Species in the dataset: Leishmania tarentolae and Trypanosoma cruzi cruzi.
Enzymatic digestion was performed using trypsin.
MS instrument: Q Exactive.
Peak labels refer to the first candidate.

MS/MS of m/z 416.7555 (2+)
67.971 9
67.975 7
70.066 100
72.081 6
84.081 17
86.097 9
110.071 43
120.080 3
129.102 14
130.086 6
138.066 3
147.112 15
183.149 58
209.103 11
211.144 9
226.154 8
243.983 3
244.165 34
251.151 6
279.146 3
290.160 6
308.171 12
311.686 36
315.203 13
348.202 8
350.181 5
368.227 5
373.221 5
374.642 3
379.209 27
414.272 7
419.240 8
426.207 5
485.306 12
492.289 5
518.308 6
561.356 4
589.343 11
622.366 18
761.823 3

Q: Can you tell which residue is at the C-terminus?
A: K (lysine).

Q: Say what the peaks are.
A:
70.066: imm. P
72.081: imm. V
84.081: imm. K-NH3
86.097: imm. L/I
110.071: imm. H
129.102: y1-H2O
130.086: y1-NH3
147.112: y1
183.149: a2
209.103: int(HA)
211.144: b2
226.154: y2-H2O
244.165: y2
251.151: int(IH)
308.171: int(HAV)
311.686: y6²⁺
315.203: y3
348.202: b3
368.227: y7²⁺
379.209: int(HAVA)
414.272: y4
419.240: b4
485.306: y5
518.308: b5
589.343: b6
622.366: y6

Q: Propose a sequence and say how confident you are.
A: PIHAVAPK
Match probability: 99%
Next best: none

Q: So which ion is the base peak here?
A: The signal at m/z 70.066 is annotated imm. P: the immonium ion of proline.

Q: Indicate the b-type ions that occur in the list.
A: b2, b3, b4, b5 and b6.

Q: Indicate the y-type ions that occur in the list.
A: y1, y2, y3, y4, y5, y6 and y7.

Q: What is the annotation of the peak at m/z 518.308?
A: m/z 518.308, ion b5, the first 5 residues (PIHAV), charge 1+.